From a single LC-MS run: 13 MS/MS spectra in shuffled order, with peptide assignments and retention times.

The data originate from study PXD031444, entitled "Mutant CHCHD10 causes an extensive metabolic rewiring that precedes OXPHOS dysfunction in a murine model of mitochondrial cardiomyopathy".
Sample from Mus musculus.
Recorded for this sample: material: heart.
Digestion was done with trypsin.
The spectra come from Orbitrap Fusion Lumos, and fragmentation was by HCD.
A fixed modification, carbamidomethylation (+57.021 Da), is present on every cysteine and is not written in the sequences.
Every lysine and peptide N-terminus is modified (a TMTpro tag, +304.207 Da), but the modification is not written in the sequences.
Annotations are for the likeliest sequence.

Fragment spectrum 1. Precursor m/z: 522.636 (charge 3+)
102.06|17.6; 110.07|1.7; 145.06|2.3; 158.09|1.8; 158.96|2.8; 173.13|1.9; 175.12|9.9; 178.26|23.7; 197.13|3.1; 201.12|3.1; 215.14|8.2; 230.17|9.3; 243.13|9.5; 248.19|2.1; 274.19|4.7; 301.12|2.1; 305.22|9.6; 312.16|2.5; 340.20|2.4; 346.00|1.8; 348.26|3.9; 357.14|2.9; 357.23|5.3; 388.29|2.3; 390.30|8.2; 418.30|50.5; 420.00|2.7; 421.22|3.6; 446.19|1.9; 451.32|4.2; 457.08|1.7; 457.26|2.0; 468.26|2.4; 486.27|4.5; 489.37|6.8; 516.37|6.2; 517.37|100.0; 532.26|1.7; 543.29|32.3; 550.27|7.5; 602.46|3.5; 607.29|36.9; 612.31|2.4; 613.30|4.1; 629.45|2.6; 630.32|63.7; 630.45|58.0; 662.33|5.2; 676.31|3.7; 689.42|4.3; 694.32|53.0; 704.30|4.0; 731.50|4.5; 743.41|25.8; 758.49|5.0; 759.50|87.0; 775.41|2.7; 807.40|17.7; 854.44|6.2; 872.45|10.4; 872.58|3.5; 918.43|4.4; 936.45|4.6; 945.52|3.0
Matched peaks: y1 +R (175.12) | y2 +V (274.19) | y3 +M(+15.99) (421.22) | y4 +E (550.27) | y5 +G (607.29) | y6 +S (694.32) | y7 +L (807.40) | y8 +E (936.45) | b1 +L (418.30) | b2 +V (517.37) | b3 +L (630.45) | b4 +E (759.50) | b5 +L (872.58) | y1-NH3 (158.09) | y3-CH4SO (357.23) | y4-CH4SO (486.27) | y4-H2O (532.26) | y5-CH4SO (543.29) | y6-CH4SO (630.32) | y6-H2O (676.31) | y7-CH4SO (743.41) | y8-CH4SO (872.45) | y8-H2O (918.43) | a1 (390.30) | a2 (489.37) | a3 (602.46) | a4 (731.50) | int SG (145.06) | int LS-CO (173.13) | int LS (201.12) | int LE-CO (215.14) | int LE (243.13) | imm(E) (102.06) | intact tag (305.22)
Proposed peptides:
1. LVLELSGEM(+15.99)VR (prob. 99%)
Recorded at 72.4 min

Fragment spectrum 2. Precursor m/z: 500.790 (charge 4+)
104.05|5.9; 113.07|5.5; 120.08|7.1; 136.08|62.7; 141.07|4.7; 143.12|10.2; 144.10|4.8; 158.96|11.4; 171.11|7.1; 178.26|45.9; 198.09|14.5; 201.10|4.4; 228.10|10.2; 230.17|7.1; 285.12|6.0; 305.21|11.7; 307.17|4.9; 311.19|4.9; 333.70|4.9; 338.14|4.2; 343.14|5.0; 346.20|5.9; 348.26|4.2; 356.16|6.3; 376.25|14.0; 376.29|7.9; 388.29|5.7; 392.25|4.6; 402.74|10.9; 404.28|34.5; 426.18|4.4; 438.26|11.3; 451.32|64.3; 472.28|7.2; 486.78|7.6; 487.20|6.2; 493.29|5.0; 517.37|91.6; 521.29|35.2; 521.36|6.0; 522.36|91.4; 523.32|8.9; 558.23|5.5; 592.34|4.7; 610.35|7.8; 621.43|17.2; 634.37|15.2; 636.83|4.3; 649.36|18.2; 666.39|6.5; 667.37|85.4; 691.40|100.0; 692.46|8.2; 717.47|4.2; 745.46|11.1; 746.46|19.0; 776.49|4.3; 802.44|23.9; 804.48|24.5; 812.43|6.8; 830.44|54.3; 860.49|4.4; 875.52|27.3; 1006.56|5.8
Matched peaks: y1 +K (451.32) | y2 +A (522.36) | y3 +V (621.43) | y4 +A (692.46) | b1 +S (392.25) | b2 +E (521.29) | b3 +I (634.37) | b4 +G (691.40) | b5 +I (804.48) | b6 +A (875.52) | b7 +M (1006.56) | y5-NH3 (776.49) | a2 (493.29) | imm(M) (104.05) | intact tag (305.21)
Proposed peptides:
1. SEIGIAMGSGTAVAK (prob. 99%)
Recorded at 59.2 min

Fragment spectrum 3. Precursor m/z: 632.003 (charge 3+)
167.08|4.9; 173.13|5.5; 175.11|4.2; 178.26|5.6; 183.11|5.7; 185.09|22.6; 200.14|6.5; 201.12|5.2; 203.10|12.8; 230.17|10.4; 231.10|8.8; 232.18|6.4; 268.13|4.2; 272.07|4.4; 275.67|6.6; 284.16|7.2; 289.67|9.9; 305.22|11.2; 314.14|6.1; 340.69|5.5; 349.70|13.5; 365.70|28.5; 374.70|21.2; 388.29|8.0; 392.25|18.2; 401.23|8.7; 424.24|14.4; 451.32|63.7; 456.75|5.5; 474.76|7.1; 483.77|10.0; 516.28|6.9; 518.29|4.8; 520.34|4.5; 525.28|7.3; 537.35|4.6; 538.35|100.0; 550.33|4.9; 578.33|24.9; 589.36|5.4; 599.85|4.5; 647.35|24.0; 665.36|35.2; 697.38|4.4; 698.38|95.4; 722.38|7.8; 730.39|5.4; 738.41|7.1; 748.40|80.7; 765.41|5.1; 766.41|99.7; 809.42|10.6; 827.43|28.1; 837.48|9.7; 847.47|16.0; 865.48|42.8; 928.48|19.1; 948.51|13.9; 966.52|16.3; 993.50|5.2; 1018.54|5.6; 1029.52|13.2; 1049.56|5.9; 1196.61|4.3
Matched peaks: y1 +K (451.32) | y2 +S (538.35) | y3 +C (698.38) | y3++ (349.70) | y4 +E (827.43) | y5 +T (928.48) | y6 +T (1029.52) | b1 +S (392.25) | b2 +W (578.33) | b3 +S (665.36) | b4 +T (766.41) | b5 +V (865.48) | b6 +T (966.52) | b8 +TE (1196.61) | y2-H2O (520.34) | y3-H2O++ (340.69) | y4-H2O (809.42) | b3-H2O (647.35) | b4-H2O (748.40) | b5-H2O (847.47) | b6-H2O (948.51) | b7-H2O (1049.56) | a2 (550.33) | a4 (738.41) | a5 (837.48) | int TV-CO (173.13) | int TT-CO (175.11) | int TV-H2O (183.11) | int TT-H2O (185.09) | int TV (201.12) | int TT (203.10) | int TE (231.10) | intact tag (305.22)
Proposed peptides:
1. SWSTVTTECSK (prob. 99%)
Recorded at 46.3 min

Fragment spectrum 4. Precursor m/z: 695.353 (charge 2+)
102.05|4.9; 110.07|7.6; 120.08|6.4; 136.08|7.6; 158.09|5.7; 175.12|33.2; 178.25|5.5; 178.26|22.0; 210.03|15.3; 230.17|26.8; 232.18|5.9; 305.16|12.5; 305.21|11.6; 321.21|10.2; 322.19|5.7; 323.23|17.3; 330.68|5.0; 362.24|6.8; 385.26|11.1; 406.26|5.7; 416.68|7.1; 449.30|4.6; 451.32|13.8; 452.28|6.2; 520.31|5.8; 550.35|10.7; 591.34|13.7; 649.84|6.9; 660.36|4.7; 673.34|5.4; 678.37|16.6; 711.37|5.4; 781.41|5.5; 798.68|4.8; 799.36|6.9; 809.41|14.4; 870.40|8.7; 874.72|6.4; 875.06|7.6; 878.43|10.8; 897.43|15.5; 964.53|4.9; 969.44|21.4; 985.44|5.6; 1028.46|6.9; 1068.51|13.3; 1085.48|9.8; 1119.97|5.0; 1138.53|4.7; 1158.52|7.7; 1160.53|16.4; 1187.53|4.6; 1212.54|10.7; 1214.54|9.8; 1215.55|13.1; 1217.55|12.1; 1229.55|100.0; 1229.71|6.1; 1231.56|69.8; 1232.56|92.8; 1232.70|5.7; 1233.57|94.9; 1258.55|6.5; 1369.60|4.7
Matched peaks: y1 +R (175.12) | y2 +F (322.19) | y6 (799.36) | y7 +A (870.40) | y9 +GT (1028.46) | b1 +G (362.24) | b3 +GT (520.31) | b4 +A (591.34) | b5 +S (678.37) | b6 +M (809.41) | b7 +C (969.44) | b8 +V (1068.51) | y1-NH3 (158.09) | y2-NH3 (305.16) | b5-H2O (660.36) | a6 (781.41) | imm(F) (120.08) | intact tag (305.21)
Proposed peptides:
1. GGTASMCVFR (prob. 99%)
Recorded at 43.2 min

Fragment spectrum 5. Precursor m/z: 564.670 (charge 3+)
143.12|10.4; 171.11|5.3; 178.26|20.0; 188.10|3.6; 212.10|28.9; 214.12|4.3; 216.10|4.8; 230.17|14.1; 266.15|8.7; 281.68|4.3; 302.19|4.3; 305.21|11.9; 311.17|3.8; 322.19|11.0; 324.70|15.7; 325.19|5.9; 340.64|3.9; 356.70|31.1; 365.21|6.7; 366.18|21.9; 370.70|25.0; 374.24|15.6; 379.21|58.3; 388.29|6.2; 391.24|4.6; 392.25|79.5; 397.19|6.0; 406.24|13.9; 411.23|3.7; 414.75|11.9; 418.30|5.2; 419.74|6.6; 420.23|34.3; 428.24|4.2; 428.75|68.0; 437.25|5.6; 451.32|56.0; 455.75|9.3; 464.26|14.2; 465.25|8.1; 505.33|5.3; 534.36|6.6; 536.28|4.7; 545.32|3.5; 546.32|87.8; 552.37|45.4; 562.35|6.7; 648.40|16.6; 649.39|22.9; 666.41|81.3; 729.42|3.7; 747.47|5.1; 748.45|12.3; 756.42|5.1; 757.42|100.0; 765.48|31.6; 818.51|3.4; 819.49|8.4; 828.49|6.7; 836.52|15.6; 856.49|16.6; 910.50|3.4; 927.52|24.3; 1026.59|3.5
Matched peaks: y1 +K (451.32) | y2 +T (552.37) | y3 +N (666.41) | y4 +V (765.48) | y5 +A (836.52) | b1 +S (392.25) | b3 +PG (546.32) | b5 +PN (757.42) | b6 +V (856.49) | b7 +A (927.52) | b8 +V (1026.59) | y2-H2O (534.36) | y3-H2O (648.40) | y3-NH3 (649.39) | y3-H2O++ (324.70) | y3-NH3++ (325.19) | y4-H2O (747.47) | y4-NH3 (748.45) | y4-H2O++ (374.24) | y5-H2O (818.51) | y5-NH3 (819.49) | b7-NH3 (910.50) | a5 (729.42) | a6 (828.49) | int VA-CO (143.12) | int VA (171.11) | int NT-CO (188.10) | int PN (212.10) | int NV (214.12) | int NT (216.10) | int PNV (311.17) | int PGPN (366.18) | int PGPNV (465.25) | int PGPNVA (536.28) | intact tag (305.21)
Proposed peptides:
1. SPGPNVAVNTK (prob. 99%)
Recorded at 33.8 min

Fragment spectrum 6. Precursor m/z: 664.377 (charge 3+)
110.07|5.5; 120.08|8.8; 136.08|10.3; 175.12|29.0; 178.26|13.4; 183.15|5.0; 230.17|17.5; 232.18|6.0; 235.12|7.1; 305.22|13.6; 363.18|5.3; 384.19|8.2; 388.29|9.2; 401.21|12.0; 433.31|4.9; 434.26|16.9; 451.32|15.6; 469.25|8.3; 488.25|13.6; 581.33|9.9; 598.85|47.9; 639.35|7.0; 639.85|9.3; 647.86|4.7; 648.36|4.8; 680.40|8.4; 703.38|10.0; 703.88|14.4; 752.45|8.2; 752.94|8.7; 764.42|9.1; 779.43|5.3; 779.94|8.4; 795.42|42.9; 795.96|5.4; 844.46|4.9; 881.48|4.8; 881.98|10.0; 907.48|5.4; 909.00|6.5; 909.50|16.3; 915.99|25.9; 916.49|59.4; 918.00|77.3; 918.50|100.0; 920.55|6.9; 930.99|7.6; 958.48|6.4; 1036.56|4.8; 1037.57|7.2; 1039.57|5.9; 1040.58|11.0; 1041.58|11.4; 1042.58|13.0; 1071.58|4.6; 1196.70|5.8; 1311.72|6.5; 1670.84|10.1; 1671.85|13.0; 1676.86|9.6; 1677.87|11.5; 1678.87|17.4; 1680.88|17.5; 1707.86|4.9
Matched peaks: y1 +R (175.12) | y3 +PE (401.21) | y4 +S (488.25) | y5 +K (920.55) | y7 +YL (1196.70) | y7++ (598.85) | y8 +D (1311.72) | y10++ +FV (779.43) | b1 +E (434.26) | b2 +F (581.33) | b3 +V (680.40) | b4 +D (795.42) | b5 +Y (958.48) | b6 +L (1071.58) | b7++ +K (752.45) | b8++ +S (795.96) | b10++ +PE (909.00) | y3-NH3 (384.19) | imm(F) (120.08) | imm(Y) (136.08) | intact tag (305.22) | b7++ isotope (752.94) | y10++ isotope (779.94)
Proposed peptides:
1. EFVDYLKSPER (prob. 99%)
Recorded at 62.6 min

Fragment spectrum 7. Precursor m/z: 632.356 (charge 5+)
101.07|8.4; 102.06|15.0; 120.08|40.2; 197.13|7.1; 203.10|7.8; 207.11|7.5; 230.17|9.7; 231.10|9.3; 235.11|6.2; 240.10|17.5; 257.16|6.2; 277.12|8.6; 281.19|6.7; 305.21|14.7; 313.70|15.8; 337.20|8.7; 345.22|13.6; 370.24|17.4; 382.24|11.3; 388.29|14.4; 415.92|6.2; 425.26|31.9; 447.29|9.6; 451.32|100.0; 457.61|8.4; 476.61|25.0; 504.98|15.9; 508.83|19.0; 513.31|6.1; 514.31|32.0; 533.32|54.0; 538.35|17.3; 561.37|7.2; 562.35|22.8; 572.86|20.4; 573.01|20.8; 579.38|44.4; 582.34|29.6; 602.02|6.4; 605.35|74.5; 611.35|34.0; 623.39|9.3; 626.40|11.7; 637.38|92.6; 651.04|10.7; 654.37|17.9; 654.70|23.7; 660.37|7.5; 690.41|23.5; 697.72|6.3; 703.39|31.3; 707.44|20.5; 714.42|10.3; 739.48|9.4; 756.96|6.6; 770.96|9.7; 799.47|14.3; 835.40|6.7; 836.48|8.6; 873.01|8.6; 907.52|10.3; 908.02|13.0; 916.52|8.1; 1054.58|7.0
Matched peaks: y1 +K (451.32) | y2 +Q (579.38) | y3 +Q (707.44) | y4 +E (836.48) | b2 +AA (447.29) | b4++ +HK (508.83) | b5++ +Q (572.86) | b5+++ (382.24) | b6++ +E (637.38) | b6+++ (425.26) | b7+++ +P (457.61) | b8++ +G (714.42) | b8+++ (476.61) | b9++ +L (770.96) | b9+++ (514.31) | b10++ +G (799.47) | b10+++ (533.32) | b11++ +F (873.01) | b11+++ (582.34) | b12++ +S (916.52) | b12+++ (611.35) | b13+++ +F (660.37) | b14++ +E (1054.58) | b14+++ (703.39) | y2-H2O (561.37) | y2-NH3 (562.35) | y3-NH3 (690.41) | b12-H2O++ (907.52) | int TE-CO (203.10) | int FS-CO (207.11) | int TE (231.10) | int FS (235.11) | int FE (277.12) | imm(Q) (101.07) | imm(E) (102.06) | imm(F) (120.08) | intact tag (305.21) | b12-H2O++ isotope (908.02)
Proposed peptides:
1. AAHKQEPGLGFSFELTEQQK (prob. 99%)
Recorded at 64.6 min

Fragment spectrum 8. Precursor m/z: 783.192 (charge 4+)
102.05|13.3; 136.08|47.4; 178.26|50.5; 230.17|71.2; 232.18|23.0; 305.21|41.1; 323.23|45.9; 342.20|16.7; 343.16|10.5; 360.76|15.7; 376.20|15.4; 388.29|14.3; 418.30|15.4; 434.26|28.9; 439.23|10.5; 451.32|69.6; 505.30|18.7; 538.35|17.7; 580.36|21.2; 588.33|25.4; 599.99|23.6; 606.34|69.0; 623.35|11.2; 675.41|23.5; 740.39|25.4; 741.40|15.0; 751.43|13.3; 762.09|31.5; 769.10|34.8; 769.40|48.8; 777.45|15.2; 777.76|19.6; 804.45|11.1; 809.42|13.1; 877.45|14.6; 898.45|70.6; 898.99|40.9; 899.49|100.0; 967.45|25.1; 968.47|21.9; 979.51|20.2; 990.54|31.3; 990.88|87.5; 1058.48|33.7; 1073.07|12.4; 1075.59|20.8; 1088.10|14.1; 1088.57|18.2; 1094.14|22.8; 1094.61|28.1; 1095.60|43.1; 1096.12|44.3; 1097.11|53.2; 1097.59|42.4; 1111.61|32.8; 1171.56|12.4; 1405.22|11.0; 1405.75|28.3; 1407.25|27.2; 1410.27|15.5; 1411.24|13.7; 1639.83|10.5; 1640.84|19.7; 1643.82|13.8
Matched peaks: y1 +K (451.32) | y2 +S (538.35) | y3 +H (675.41) | y4 +E (804.45) | y14+++ (899.49) | b1 +E (434.26) | b5++ (623.35) | b8++ +GWE (809.42) | imm(E) (102.05) | imm(Y) (136.08) | intact tag (305.21)
Proposed peptides:
1. EYSKEGWEYLKEHSK (prob. 99%)
Recorded at 56.1 min

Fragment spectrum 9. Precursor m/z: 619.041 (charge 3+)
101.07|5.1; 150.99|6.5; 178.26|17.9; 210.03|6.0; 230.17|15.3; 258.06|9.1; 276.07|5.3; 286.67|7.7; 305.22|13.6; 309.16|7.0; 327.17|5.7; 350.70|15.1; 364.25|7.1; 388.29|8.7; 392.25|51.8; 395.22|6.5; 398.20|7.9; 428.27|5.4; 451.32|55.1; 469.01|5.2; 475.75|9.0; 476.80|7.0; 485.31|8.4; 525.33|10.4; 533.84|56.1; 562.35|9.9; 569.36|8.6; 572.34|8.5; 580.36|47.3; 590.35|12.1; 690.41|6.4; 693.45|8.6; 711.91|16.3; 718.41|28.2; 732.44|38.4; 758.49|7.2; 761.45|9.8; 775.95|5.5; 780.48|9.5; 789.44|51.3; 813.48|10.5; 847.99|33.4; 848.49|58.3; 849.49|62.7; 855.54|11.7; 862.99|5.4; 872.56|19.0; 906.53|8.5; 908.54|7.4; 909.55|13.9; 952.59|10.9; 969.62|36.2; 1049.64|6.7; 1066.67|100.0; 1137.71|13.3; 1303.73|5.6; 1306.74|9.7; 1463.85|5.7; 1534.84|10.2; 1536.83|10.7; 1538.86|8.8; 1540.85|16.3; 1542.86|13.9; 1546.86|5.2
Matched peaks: y1 +K (451.32) | y5 (872.56) | y6 +P (969.62) | y6++ (485.31) | y7 +P (1066.67) | y7++ (533.84) | y8 +A (1137.71) | y8++ (569.36) | y11++ +PTQ (732.44) | b1 +S (392.25) | b3 +PT (590.35) | b4 +Q (718.41) | b5 +A (789.44) | y4-NH3 (758.49) | y5-NH3 (855.54) | y5-NH3++ (428.27) | y6-NH3 (952.59) | y6-NH3++ (476.80) | y7-NH3 (1049.64) | y7-NH3++ (525.33) | b3-H2O (572.34) | a1 (364.25) | a3 (562.35) | a4 (690.41) | a5 (761.45) | int PTQ-H2O (309.16) | int PTQ (327.17) | int PTQA (398.20) | imm(Q) (101.07) | intact tag (305.22)
Proposed peptides:
1. SPTQAPPPPARK (prob. 99%)
Recorded at 20.2 min

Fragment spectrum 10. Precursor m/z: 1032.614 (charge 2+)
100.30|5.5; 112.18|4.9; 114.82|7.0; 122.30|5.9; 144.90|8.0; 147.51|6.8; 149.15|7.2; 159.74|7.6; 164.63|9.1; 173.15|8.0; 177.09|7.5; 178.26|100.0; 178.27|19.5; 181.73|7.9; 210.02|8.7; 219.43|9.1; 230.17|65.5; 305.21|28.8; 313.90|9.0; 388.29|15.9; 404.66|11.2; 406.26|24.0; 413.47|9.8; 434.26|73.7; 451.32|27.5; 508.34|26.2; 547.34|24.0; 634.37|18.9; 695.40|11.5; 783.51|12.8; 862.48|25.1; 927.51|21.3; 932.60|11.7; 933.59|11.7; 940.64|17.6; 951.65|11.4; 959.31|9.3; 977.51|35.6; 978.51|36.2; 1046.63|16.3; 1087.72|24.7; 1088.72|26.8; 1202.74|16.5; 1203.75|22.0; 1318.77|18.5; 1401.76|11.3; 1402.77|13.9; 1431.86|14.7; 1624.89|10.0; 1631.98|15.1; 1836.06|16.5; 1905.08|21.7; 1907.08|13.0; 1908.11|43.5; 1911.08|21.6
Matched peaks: y1 +K (451.32) | y2 +G (508.34) | y3 +K (940.64) | y4 +F (1087.72) | y5 +D (1202.74) | b1 +E (434.26) | b2 +L (547.34) | b3 +S (634.37) | b5 +LD (862.48) | b6 +D (977.51) | a1 (406.26) | intact tag (305.21) | b6 isotope (978.51) | y4 isotope (1088.72) | y5 isotope (1203.75)
Proposed peptides:
1. ELSLDDFKGK (prob. 99%)
Recorded at 65.6 min

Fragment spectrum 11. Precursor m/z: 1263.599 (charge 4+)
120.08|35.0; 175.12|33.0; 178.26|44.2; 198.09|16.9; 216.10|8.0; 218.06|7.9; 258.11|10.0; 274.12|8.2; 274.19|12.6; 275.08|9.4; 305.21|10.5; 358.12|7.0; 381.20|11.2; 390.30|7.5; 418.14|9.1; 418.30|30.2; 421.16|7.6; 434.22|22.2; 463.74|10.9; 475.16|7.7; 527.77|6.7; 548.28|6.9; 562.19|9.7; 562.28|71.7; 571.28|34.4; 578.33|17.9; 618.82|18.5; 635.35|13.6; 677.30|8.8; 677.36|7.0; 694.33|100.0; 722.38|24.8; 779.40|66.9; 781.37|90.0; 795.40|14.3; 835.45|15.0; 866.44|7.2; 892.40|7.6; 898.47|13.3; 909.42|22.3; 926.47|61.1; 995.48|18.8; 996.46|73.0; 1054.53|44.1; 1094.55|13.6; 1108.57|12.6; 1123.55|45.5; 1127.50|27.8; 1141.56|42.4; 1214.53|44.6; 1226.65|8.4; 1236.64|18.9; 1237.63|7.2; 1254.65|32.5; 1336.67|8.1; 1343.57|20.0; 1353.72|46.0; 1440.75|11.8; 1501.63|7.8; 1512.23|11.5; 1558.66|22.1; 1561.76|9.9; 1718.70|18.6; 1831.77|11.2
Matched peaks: y1 +R (175.12) | y2 +V (274.19) | y3 +C (434.22) | y5 +PY (694.33) | y6 +S (781.37) | y7 +Q (909.42) | y8 +S (996.46) | y9 +M (1127.50) | y10 +S (1214.53) | y11 +E (1343.57) | y13 +GT (1501.63) | y14 +G (1558.66) | y15 +C (1718.70) | y16 +L (1831.77) | b1 +L (418.30) | b2 +C (578.33) | b3 +G (635.35) | b4 +S (722.38) | b5 +G (779.40) | b6 +F (926.47) | b7 +Q (1054.53) | b8 +S (1141.56) | b9 +I (1254.65) | b10 +V (1353.72) | b11 +S (1440.75) | y5-NH3 (677.30) | y7-NH3 (892.40) | b8-H2O (1123.55) | b9-H2O (1236.64) | b9-NH3 (1237.63) | a1 (390.30) | a6 (898.47) | a9 (1226.65) | int QS-H2O (198.09) | int QS (216.10) | int CG (218.06) | int QE (258.11) | int IC (274.12) | int CGG (275.08) | int CQE (418.14) | int PYC (421.16) | int GCQE (475.16) | int CSKD (795.40) | imm(F) (120.08) | intact tag (305.21)
Proposed peptides:
1. LCGSGFQSIVSGCQEICSKDAEVVLCGGTESMSQSPYCVR (prob. 99%)
Recorded at 90.7 min

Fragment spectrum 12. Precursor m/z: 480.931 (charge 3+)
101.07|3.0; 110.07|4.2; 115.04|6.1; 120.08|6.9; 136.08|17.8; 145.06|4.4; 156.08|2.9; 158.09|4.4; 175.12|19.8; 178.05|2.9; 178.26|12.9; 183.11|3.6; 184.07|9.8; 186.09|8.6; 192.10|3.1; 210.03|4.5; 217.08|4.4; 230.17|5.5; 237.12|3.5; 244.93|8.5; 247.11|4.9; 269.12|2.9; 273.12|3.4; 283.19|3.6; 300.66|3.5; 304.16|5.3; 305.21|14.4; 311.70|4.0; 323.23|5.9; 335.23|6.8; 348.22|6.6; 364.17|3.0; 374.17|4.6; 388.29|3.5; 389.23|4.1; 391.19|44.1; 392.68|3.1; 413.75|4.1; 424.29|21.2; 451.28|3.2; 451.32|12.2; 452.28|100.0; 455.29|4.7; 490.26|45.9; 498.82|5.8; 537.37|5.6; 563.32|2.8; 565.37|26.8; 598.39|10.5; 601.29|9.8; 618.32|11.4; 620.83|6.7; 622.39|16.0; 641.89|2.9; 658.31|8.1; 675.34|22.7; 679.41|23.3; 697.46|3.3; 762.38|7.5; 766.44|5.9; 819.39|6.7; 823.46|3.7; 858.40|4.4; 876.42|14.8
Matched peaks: y1 +R (175.12) | y2 +E (304.16) | y3 +S (391.19) | y4 +V (490.26) | y5 +Q (618.32) | y6 +G (675.34) | y7 +S (762.38) | y8 +G (819.39) | y9 +G (876.42) | b1 +F (452.28) | b2 +I (565.37) | b3 +G (622.39) | b4 +G (679.41) | b5 +S (766.44) | b6 +G (823.46) | y1-NH3 (158.09) | y3-NH3 (374.17) | y4-NH3++ (237.12) | y5-NH3 (601.29) | y5-H2O++ (300.66) | y6-NH3 (658.31) | y9-H2O (858.40) | a1 (424.29) | a2 (537.37) | int GS (145.06) | int GQ (186.09) | int SE (217.08) | int SGQ (273.12) | imm(Q) (101.07) | imm(F) (120.08) | intact tag (305.21)
Proposed peptides:
1. FIGGSGQVSER (prob. 99%)
Recorded at 36.3 min

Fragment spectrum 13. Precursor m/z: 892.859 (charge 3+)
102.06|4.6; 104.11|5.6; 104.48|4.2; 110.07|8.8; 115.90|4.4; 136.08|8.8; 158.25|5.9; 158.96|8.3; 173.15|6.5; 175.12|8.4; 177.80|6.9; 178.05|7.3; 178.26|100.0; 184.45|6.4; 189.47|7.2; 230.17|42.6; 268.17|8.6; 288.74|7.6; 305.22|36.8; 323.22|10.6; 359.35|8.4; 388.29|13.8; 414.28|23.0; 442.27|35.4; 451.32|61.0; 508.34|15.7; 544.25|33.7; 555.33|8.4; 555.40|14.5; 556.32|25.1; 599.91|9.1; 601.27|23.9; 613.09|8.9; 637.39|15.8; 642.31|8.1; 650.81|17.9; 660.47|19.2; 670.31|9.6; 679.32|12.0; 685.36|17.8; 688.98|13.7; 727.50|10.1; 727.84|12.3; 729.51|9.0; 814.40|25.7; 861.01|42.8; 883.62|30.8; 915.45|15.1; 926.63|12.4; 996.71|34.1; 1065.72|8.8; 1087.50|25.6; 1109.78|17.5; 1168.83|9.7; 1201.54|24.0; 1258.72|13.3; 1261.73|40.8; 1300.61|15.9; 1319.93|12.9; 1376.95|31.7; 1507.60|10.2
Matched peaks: y1 +K (451.32) | y2 +K (883.62) | y3 +I (996.71) | y4 +I (1109.78) | y4++ (555.40) | y6 +PL (1319.93) | y6++ (660.47) | y7 +G (1376.95) | y7++ (688.98) | b1 +H (442.27) | b2 +N (556.32) | b3 +E (685.36) | b4 +E (814.40) | b5 +T (915.45) | b7 +GD (1087.50) | b7++ (544.25) | b8 +N (1201.54) | b8++ (601.27) | b9 +V (1300.61) | b9++ (650.81) | b10++ +G (679.32) | b11++ +P (727.84) | b10-H2O++ (670.31) | a1 (414.28) | int GPL (268.17) | imm(E) (102.06) | imm(H) (110.07) | intact tag (305.22)
Proposed peptides:
1. HNEETGDNVGPLIIKK (prob. 99%)
Recorded at 51.6 min